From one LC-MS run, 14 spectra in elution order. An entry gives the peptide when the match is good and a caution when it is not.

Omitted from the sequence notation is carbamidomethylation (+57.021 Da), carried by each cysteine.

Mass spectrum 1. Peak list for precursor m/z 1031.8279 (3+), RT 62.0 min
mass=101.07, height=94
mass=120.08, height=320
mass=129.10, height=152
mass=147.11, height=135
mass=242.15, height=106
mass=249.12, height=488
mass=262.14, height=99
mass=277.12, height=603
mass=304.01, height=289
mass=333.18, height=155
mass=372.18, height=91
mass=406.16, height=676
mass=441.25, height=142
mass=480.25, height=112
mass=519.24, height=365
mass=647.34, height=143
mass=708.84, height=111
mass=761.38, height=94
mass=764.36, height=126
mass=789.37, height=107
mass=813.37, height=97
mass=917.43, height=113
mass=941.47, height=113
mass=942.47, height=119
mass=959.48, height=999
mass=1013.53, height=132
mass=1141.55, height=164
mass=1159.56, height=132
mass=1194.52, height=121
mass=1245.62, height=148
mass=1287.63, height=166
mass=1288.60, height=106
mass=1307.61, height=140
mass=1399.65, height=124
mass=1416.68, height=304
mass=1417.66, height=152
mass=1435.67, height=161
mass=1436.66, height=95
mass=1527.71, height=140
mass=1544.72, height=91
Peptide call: FEEIESTKDDLQIQGNSQAPTNKGEADK selected as M+1
Confidence in the match: almost certain
Identified fragments: imm Q at 101.07 | imm F at 120.08 | y1-H2O at 129.10 | y1 at 147.11 | internal LQ at 242.15 | a2 at 249.12 | y2 at 262.14 | b2 at 277.12 | y3 at 333.18 | internal EEI at 372.18 | b3 at 406.16 | internal PTNK at 441.25 | y9 2+ at 480.25 | b4 at 519.24 | y6 at 647.34 | y14 2+ at 708.84 | y7 at 761.38 | y15-NH3 2+ at 764.36 | y9-H2O at 941.47 | y9-H2O isotope at 942.47 | y9 at 959.48 | y11-NH3 at 1141.55 | b10 at 1194.52 | y12 at 1245.62 | b23 2+ at 1287.63 | b11 at 1307.61 | y14-NH3 at 1399.65 | y14 at 1416.68 | b12-H2O at 1417.66 | b12 at 1435.67 | y15-NH3 at 1527.71 | y15 at 1544.72

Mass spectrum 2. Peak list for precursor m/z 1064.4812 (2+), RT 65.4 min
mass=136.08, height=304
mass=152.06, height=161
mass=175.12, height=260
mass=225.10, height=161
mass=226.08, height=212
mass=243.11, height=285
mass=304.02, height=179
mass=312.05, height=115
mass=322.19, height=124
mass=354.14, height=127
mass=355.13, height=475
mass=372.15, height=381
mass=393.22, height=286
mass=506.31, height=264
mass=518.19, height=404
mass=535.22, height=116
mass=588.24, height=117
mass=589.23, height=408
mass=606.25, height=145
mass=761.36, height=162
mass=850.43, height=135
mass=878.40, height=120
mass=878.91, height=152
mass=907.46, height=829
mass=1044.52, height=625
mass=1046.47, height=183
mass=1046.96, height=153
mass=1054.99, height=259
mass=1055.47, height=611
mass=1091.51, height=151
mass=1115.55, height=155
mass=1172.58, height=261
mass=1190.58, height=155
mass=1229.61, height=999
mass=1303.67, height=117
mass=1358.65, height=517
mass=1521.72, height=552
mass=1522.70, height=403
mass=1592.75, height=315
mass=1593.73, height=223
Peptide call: QNEYAYEGGAHGNTEIAFR selected as M+1
Confidence in the match: almost certain
Identified fragments: imm Y at 136.08 | y1 at 175.12 | b2-H2O at 225.10 | b2-NH3 at 226.08 | b2 at 243.11 | y2 at 322.19 | b3-H2O at 354.14 | b3-NH3 at 355.13 | b3 at 372.15 | y3 at 393.22 | y4 at 506.31 | b4-NH3 at 518.19 | b4 at 535.22 | b5-H2O at 588.24 | b5-NH3 at 589.23 | b5 at 606.25 | y14 2+ at 761.36 | y7 at 850.43 | y16 2+ at 878.40 | y16 2+ isotope at 878.91 | y8 at 907.46 | y9 at 1044.52 | precursor-H2O 2+ at 1054.99 | precursor-NH3 2+ at 1055.47 | y10 at 1115.55 | y11 at 1172.58 | y12 at 1229.61 | y13 at 1358.65 | y14 at 1521.72 | y15 at 1592.75

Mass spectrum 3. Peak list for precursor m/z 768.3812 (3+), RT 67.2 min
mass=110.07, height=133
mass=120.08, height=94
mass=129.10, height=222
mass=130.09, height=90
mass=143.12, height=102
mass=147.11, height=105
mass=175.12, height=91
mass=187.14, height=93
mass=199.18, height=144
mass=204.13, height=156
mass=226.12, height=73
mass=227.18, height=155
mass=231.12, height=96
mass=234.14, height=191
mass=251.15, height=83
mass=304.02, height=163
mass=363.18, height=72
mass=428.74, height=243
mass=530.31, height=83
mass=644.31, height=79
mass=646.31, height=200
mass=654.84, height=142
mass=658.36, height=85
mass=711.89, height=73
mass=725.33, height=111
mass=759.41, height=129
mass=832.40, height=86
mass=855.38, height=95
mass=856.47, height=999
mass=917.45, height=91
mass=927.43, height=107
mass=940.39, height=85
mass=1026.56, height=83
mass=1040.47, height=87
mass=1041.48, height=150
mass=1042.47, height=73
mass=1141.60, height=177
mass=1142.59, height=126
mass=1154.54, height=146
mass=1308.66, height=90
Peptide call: SDKNSQSEATLN(deam)GLPTQNLQR selected as M+1
Confidence in the match: highly likely
Identified fragments: y1 at 175.12 | y7 2+ at 428.74 | y4 at 530.31 | y5 at 658.36 | y6 at 759.41 | y7 at 856.47 | y9 at 1026.56 | y10 at 1141.60

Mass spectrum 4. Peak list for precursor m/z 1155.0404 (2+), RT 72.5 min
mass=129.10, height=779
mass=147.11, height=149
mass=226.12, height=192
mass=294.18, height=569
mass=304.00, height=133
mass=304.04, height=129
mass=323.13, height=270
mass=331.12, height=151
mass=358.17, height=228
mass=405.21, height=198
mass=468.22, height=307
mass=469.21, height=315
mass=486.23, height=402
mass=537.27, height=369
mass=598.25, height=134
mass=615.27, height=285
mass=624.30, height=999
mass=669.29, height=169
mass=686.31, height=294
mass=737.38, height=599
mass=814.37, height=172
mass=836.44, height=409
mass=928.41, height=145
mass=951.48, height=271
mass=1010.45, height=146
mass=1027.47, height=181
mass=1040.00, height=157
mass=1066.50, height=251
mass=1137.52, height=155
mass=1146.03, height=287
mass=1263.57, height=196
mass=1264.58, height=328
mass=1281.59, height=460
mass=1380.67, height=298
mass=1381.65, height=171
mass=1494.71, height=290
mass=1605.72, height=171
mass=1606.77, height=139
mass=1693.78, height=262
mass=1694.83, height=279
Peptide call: DNKQEAQNVQSDDVLSNEFK selected as M+1
Confidence in the match: almost certain
Identified fragments: y1-H2O at 129.10 | y1 at 147.11 | y2 at 294.18 | internal QSD at 331.12 | b3 at 358.17 | y3-H2O at 405.21 | b4-H2O at 468.22 | b4-NH3 at 469.21 | b4 at 486.23 | y4 at 537.27 | b5-NH3 at 598.25 | b5 at 615.27 | y5 at 624.30 | b6-NH3 at 669.29 | b6 at 686.31 | y6 at 737.38 | b7 at 814.37 | y7 at 836.44 | b8 at 928.41 | y8 at 951.48 | b9-NH3 at 1010.45 | b9 at 1027.47 | y18 2+ at 1040.00 | y9 at 1066.50 | b10-H2O at 1137.52 | precursor-NH3 2+ at 1146.03 | y11-H2O at 1263.57 | y11-NH3 at 1264.58 | y11 at 1281.59 | y12 at 1380.67 | y13 at 1494.71 | y14-NH3 at 1605.72 | y15 at 1693.78

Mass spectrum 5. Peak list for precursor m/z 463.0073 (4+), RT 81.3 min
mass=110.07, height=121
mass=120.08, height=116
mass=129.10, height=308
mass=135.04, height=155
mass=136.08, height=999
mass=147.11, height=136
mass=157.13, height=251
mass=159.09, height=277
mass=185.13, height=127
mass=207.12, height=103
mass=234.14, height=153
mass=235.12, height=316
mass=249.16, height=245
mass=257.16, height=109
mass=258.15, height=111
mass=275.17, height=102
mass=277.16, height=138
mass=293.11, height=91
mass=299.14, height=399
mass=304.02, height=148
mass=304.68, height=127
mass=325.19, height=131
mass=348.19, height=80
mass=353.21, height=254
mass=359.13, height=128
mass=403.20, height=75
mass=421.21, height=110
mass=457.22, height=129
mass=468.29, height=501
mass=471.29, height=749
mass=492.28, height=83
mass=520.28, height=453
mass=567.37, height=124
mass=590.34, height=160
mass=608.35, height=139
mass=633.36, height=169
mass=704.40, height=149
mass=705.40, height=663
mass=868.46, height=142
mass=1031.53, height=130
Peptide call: KYEVLALYYPHPVQK selected as M+1
Confidence in the match: almost certain
Identified fragments: imm H at 110.07 | y1-H2O at 129.10 | imm Y at 136.08 | y1 at 147.11 | internal LA-CO at 157.13 | internal LA at 185.13 | internal PH-CO at 207.12 | internal PH at 235.12 | internal LY-CO at 249.16 | y2-H2O at 257.16 | y2-NH3 at 258.15 | y2 at 275.17 | internal LY at 277.16 | internal YE at 293.11 | y5 2+ at 304.68 | internal PVQ at 325.19 | internal ALY at 348.19 | y6 2+ at 353.21 | b3-H2O at 403.20 | b3 at 421.21 | y4 at 471.29 | a4 at 492.28 | b4 at 520.28 | y5 at 608.35 | b5 at 633.36 | b6 at 704.40 | y6 at 705.40 | y7 at 868.46 | y8 at 1031.53

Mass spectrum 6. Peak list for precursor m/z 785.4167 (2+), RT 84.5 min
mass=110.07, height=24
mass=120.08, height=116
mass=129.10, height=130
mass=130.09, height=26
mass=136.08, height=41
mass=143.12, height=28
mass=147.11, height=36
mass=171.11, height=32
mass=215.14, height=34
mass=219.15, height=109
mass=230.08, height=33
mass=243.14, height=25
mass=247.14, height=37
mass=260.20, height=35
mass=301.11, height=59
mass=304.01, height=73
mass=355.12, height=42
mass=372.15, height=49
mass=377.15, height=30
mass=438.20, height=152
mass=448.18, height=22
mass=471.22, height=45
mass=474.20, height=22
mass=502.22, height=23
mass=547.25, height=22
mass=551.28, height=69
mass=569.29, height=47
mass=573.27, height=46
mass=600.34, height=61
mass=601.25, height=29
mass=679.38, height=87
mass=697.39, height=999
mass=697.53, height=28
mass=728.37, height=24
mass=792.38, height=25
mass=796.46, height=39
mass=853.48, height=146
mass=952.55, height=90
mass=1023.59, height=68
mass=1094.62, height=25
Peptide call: VFN(deam)NAAVGVPPQDLK
Confidence in the match: about even
Lower-ranked matches: VFNN(deam)AAVGVPPQDLK, about even
Positional isomers that this scan does not fully resolve.
Identified fragments (first sequence): imm F at 120.08 | y1-H2O at 129.10 | y1-NH3 at 130.09 | internal AV-CO at 143.12 | y1 at 147.11 | internal AV at 171.11 | a2 at 219.15 | internal N(deam)N at 230.08 | b2 at 247.14 | y2 at 260.20 | internal N(deam)NA at 301.11 | internal N(deam)NAA at 372.15 | internal FN(deam)N at 377.15 | internal PPQD at 438.20 | internal FN(deam)NA at 448.18 | b5 at 547.25 | internal PPQDL at 551.28 | y5 at 600.34 | y6-H2O at 679.38 | y6 at 697.39 | y7 at 796.46 | y8 at 853.48 | y9 at 952.55 | y10 at 1023.59 | y11 at 1094.62

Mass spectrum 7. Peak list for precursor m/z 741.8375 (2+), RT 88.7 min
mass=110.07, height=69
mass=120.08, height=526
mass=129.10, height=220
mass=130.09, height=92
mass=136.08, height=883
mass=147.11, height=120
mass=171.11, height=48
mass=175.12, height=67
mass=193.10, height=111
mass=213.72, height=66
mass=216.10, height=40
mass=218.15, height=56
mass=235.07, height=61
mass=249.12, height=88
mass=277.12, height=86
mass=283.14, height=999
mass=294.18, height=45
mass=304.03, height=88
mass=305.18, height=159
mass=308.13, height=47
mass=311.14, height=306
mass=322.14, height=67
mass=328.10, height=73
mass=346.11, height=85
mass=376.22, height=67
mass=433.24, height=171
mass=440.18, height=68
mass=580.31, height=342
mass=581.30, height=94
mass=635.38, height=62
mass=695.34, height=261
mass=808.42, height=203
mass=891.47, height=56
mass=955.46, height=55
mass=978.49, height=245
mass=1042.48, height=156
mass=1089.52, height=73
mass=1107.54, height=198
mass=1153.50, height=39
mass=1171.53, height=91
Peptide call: YFESM(ox)LDFGASAK selected as M+1
Confidence in the match: almost certain
Identified fragments: imm F at 120.08 | y1-H2O at 129.10 | y1-NH3 at 130.09 | imm Y at 136.08 | y1 at 147.11 | internal GAS at 216.10 | y2 at 218.15 | internal SM(ox) at 235.07 | internal FE-CO at 249.12 | internal FE at 277.12 | a2 at 283.14 | y3 at 305.18 | b2 at 311.14 | y4 at 376.22 | y5 at 433.24 | b3 at 440.18 | y6 at 580.31 | y7 at 695.34 | y8 at 808.42 | y9 at 955.46 | y10-CH4SO at 978.49 | y10 at 1042.48 | y11-CH4SO at 1107.54 | y11-H2O at 1153.50 | y11 at 1171.53

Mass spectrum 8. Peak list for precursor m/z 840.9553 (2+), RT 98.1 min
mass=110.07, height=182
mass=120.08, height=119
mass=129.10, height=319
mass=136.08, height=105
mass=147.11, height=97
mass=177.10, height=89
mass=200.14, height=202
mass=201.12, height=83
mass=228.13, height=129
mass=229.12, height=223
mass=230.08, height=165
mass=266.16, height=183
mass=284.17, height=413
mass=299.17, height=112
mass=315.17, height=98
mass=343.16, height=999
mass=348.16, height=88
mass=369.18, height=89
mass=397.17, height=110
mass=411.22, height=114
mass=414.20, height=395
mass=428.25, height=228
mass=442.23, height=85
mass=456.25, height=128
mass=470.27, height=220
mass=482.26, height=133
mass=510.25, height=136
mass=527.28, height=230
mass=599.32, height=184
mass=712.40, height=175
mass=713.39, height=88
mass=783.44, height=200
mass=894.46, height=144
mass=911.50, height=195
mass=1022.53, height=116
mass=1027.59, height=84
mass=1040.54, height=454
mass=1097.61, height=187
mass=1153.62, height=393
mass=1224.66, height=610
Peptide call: IDNIAIEQAIESVHK selected as M+1
Confidence in the match: almost certain
Identified fragments: imm H at 110.07 | y1-H2O at 129.10 | y1 at 147.11 | internal NI-CO at 200.14 | a2 at 201.12 | internal NI at 228.13 | b2 at 229.12 | internal DN at 230.08 | y2-H2O at 266.16 | y2 at 284.17 | internal NIA at 299.17 | a3 at 315.17 | b3 at 343.16 | internal DNIA at 414.20 | a4 at 428.25 | internal AIEQ at 442.23 | b4 at 456.25 | y4 at 470.27 | b5-NH3 at 510.25 | b5 at 527.28 | y5 at 599.32 | y6 at 712.40 | y7 at 783.44 | y8 at 911.50 | y9-H2O at 1022.53 | y9 at 1040.54 | y10 at 1153.62 | y11 at 1224.66

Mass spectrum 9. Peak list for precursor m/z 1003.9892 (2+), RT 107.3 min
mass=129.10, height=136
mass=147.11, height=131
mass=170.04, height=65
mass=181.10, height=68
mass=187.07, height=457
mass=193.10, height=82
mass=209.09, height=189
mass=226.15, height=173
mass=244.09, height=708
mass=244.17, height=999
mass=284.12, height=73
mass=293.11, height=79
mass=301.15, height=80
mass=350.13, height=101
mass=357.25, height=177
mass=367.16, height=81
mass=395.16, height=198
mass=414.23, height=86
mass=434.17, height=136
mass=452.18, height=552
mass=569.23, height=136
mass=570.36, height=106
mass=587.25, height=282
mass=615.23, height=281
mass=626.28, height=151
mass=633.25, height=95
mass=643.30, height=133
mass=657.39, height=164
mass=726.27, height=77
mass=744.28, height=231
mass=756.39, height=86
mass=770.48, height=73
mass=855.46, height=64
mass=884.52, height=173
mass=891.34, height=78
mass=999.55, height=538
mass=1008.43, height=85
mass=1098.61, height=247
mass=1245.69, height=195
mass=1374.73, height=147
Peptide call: EPGEGYEFVN(deam)NISGGVIPK
Confidence in the match: highly likely
Mass error: +0.3 ppm
Identified fragments: y1-H2O at 129.10 | y1 at 147.11 | internal GE at 187.07 | b2-H2O at 209.09 | y2-H2O at 226.15 | internal GEG at 244.09 | y2 at 244.17 | b3 at 284.12 | internal YE at 293.11 | internal SGGV at 301.15 | internal EGY at 350.13 | y3 at 357.25 | b4-H2O at 395.16 | b5-H2O at 452.18 | y6 at 570.36 | b6 at 633.25 | y7 at 657.39 | b7-H2O at 744.28 | y8 at 770.48 | y9 at 884.52 | b8-H2O at 891.34 | y10 at 999.55 | b9 at 1008.43 | y11 at 1098.61 | y12 at 1245.69 | y13 at 1374.73

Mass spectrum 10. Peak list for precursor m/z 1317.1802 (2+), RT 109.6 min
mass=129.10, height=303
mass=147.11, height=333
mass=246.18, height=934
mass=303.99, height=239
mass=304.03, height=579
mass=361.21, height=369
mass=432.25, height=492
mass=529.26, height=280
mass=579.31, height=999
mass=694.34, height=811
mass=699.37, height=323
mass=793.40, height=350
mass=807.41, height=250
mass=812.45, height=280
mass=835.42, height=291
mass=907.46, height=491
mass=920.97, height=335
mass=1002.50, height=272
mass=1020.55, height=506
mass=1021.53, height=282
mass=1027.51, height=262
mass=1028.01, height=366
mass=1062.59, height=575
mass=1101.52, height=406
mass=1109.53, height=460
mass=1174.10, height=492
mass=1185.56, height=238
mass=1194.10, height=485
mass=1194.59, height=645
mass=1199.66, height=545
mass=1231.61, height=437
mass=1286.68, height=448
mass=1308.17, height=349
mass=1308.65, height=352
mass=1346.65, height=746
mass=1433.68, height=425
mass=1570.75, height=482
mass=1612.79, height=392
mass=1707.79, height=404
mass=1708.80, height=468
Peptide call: AVN(deam)GISGVILHHSPNDINVDFADVK selected as M+1
Confidence in the match: highly likely
Identified fragments: y1-H2O at 129.10 | y1 at 147.11 | y2 at 246.18 | y3 at 361.21 | y4 at 432.25 | y5 at 579.31 | y6 at 694.34 | b8 at 699.37 | y7 at 793.40 | b9 at 812.45 | y8 at 907.46 | y9 at 1020.55 | b20 2+ at 1027.51 | b20 2+ isotope at 1028.01 | b11 at 1062.59 | y22 2+ at 1174.10 | b23-NH3 2+ at 1185.56 | b23 2+ at 1194.10 | b12 at 1199.66 | y23 2+ at 1231.61 | b13 at 1286.68 | precursor-NH3 2+ at 1308.17 | y12 at 1346.65 | y13 at 1433.68 | y14 at 1570.75 | b16 at 1612.79 | y15 at 1707.79 | y15 isotope at 1708.80

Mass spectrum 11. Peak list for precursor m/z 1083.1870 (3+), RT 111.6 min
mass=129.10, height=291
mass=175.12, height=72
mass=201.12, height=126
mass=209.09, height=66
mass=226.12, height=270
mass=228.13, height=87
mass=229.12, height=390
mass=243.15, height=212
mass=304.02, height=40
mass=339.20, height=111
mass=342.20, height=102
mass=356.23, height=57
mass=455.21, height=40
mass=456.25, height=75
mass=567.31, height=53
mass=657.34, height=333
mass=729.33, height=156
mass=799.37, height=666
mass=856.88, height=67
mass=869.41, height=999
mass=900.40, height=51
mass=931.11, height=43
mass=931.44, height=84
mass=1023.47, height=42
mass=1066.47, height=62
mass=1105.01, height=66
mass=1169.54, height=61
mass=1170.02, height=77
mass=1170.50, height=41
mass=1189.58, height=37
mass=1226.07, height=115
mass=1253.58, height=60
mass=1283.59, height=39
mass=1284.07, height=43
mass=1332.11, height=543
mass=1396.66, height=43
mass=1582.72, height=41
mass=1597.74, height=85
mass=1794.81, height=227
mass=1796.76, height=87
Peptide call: VELNKPDIEYFVSN(deam)GMRPTADPDTYAFR selected as M+1
Confidence in the match: highly likely
Identified fragments: y1 at 175.12 | a2 at 201.12 | internal LN at 228.13 | b2 at 229.12 | internal NK at 243.15 | b3 at 342.20 | internal LNK at 356.23 | internal PDIE at 455.21 | b4 at 456.25 | b5-NH3 at 567.31 | y5 at 657.34 | y14 2+ at 799.37 | y15 2+ at 856.88 | y7 at 869.41 | y16 2+ at 900.40 | y18 2+ at 1023.47 | y19 2+ at 1105.01 | b21 2+ at 1189.58 | y21 2+ at 1226.07 | y11 at 1253.58 | y22 2+ at 1283.59 | y23 2+ at 1332.11 | y14 at 1597.74

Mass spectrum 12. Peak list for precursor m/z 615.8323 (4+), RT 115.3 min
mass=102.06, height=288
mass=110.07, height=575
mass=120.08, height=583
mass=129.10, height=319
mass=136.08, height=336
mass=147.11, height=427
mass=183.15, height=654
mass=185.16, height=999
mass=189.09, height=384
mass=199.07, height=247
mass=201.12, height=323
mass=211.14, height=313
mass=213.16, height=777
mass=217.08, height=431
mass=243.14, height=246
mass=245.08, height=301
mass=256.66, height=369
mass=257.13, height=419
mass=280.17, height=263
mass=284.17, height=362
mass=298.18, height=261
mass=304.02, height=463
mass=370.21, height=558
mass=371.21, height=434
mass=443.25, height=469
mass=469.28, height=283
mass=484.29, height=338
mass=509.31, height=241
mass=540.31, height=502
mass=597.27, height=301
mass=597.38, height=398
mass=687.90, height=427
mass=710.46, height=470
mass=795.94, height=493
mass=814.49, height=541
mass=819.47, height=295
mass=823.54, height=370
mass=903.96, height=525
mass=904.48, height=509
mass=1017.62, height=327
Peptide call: VLETPISESEDELGHILLLSHK selected as M+1
Confidence in the match: almost certain
Identified fragments: imm E at 102.06 | imm H at 110.07 | y1-H2O at 129.10 | y1 at 147.11 | internal PI-CO at 183.15 | a2 at 185.16 | internal SE-CO at 189.09 | internal SE-H2O at 199.07 | internal IS at 201.12 | internal PI at 211.14 | b2 at 213.16 | internal SE at 217.08 | internal LE at 243.14 | internal ED at 245.08 | internal PIS-H2O at 280.17 | y2 at 284.17 | internal PIS at 298.18 | y3 at 371.21 | b4 at 443.25 | y4 at 484.29 | y9 2+ at 509.31 | b5 at 540.31 | y5 at 597.38 | y12 2+ at 687.90 | y6 at 710.46 | y14 2+ at 795.94 | y7 at 823.54 | y16 2+ at 903.96 | y9 at 1017.62

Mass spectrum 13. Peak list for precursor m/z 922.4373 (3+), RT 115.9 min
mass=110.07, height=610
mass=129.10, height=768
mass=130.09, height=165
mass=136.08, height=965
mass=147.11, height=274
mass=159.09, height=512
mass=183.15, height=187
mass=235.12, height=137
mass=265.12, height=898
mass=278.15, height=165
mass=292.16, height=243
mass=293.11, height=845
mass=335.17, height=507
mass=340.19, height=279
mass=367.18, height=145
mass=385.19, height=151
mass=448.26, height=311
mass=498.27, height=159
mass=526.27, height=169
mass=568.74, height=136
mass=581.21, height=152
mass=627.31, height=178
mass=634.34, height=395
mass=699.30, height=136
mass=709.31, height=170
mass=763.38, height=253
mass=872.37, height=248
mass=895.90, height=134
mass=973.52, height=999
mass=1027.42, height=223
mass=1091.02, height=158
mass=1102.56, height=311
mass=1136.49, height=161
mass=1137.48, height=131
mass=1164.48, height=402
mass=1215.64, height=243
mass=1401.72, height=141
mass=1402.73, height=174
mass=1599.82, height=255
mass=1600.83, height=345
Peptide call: YEYKDCPAHPTWLEPIEWLGMK selected as M+2
Confidence in the match: almost certain
Identified fragments: imm H at 110.07 | y1-H2O at 129.10 | y1-NH3 at 130.09 | imm Y at 136.08 | y1 at 147.11 | imm W at 159.09 | internal HP at 235.12 | a2 at 265.12 | y2 at 278.15 | internal YK at 292.16 | b2 at 293.11 | y3 at 335.17 | internal LEP at 340.19 | internal PTW-H2O at 367.18 | internal PTW at 385.19 | y4 at 448.26 | internal PTWL at 498.27 | internal WLEP at 526.27 | internal PTWLE at 627.31 | y5 at 634.34 | b5 at 699.30 | y6 at 763.38 | b14 2+ at 895.90 | y8 at 973.52 | b8 at 1027.42 | y9 at 1102.56 | a9 at 1136.49 | b9 at 1164.48 | y10 at 1215.64 | y11 at 1401.72 | y11 isotope at 1402.73 | y13 at 1599.82 | y13 isotope at 1600.83

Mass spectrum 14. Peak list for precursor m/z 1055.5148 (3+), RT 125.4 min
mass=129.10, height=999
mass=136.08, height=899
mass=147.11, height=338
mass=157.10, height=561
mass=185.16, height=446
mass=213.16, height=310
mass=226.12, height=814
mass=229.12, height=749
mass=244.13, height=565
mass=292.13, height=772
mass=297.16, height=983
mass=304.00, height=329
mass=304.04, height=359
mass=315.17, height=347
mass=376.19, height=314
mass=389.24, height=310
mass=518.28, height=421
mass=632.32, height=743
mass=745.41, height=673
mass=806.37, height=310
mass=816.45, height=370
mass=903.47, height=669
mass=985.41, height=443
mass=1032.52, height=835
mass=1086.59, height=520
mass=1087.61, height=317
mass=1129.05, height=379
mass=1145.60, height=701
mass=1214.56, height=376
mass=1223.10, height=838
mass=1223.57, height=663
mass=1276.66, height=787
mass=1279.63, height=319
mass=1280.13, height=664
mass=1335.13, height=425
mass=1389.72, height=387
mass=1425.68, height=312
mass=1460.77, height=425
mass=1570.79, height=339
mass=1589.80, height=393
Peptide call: GVSAYQISTGEACHLEALMIESALNELEK selected as M+1
Confidence in the match: highly likely
Identified fragments: a2 at 129.10 | imm Y at 136.08 | y1 at 147.11 | b2 at 157.10 | b3-H2O at 226.12 | b3 at 244.13 | internal YQ at 292.13 | b4-H2O at 297.16 | b4 at 315.17 | y3 at 389.24 | y4 at 518.28 | y5 at 632.32 | y6 at 745.41 | y7 at 816.45 | y8 at 903.47 | y9 at 1032.52 | y20 2+ at 1129.05 | y10 at 1145.60 | y22-NH3 2+ at 1214.56 | y22 2+ at 1223.10 | y11 at 1276.66 | y23 2+ at 1279.63 | y23 2+ isotope at 1280.13 | y24-NH3 2+ at 1335.13 | y12 at 1389.72 | y13 at 1460.77 | y14 at 1589.80

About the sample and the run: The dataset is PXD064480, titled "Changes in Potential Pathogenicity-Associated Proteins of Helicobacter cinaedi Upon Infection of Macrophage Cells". Biological source: Helicobacter cinaedi CCUG 18818 = ATCC BAA-847. Recorded for this sample: strain: ATCC BAA-847. Proteolysis: trypsin. The experiment used Q Exactive HF as its mass spectrometer.